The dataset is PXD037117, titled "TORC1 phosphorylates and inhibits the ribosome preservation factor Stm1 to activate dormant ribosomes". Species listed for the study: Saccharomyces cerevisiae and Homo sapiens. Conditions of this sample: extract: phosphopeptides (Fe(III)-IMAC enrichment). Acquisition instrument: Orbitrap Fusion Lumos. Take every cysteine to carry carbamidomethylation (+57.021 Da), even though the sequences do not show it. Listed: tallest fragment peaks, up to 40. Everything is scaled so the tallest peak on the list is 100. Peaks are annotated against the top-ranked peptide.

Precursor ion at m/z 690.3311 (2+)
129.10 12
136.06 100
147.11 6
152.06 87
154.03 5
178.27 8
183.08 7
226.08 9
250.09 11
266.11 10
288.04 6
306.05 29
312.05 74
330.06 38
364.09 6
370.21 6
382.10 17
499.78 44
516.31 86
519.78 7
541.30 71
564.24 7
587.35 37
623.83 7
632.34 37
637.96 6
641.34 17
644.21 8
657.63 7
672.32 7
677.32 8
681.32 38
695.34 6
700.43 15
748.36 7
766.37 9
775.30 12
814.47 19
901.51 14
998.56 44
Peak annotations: 516.31 y(5), 541.30 y(11)-H3PO4++, 998.56 y(10), 499.78 y(10)++, 681.32 precursor-H2O++, 587.35 y(6), 814.47 y(8), 382.10 b(3), 641.34 precursor-H3PO4++, 700.43 y(7), 901.51 y(9), 775.30 b(7)-H2O, 129.10 y(1)-H2O, 766.37 b(8)-H3PO4, 183.08 b(2)-H2O, 370.21 internal PGSK, 364.09 b(3)-H2O, 147.11 y(1), 695.34 b(7)-H3PO4
Hits: {"EAT[Phospho]PSNIAPGSKK": 0.99}
PTMs: phosphorylation on T3
Precursor error: -1.2 ppm
Explained intensity: 49%
Order taken from the database: E1-T3, P9-K12